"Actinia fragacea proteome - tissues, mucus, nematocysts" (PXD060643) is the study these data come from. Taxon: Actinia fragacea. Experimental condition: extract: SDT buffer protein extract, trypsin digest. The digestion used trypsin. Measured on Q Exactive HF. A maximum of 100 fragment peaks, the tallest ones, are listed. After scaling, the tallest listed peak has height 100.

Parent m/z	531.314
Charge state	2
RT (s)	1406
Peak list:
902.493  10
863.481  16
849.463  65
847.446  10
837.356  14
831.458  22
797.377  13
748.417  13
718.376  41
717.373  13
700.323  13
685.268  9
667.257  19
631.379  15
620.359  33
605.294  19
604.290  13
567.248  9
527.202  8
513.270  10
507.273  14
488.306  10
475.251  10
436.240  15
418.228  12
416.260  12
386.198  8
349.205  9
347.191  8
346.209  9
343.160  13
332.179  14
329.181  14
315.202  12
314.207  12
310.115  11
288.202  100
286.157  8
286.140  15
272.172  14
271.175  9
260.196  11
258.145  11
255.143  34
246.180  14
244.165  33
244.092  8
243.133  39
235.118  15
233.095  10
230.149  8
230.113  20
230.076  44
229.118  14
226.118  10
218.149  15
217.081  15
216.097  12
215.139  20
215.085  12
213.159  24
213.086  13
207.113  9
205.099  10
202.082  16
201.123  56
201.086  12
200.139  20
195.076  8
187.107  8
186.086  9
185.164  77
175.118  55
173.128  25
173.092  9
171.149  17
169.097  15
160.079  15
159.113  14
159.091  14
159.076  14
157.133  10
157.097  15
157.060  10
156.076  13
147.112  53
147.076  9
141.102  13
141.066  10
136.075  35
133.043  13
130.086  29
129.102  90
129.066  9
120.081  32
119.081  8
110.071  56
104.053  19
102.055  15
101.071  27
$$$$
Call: LVTQLASTTK
Confidence in the match: near certain, 99%
Modified residues: none
Elemental formula: C46H84N12O16
Theoretical neutral mass: 1060.6128 Da
Bond coverage: 7 of 9
Measured neutral mass: 1060.613 Da
Marked peaks:
ion	m/z
imm(Q)	101.071
y1-H2O	129.102
y1-NH3	130.086
y1	147.112
a2	185.164
b2	213.159
y2-H2O	230.149
b3	314.207
int. VTQ	329.181
y3-NH3	332.179
y3	349.205
y4-H2O	418.228
y4	436.240
y5	507.273
y6	620.359
y7	748.417
y8-H2O	831.458
y8	849.463
Likely interfering peptide: NDILEEQAK, 2+, precursor 530.27. Ions: y2 218.149, b2 230.076, b3 343.160, y3 346.209, y4 475.251, y5 604.290, y6 717.373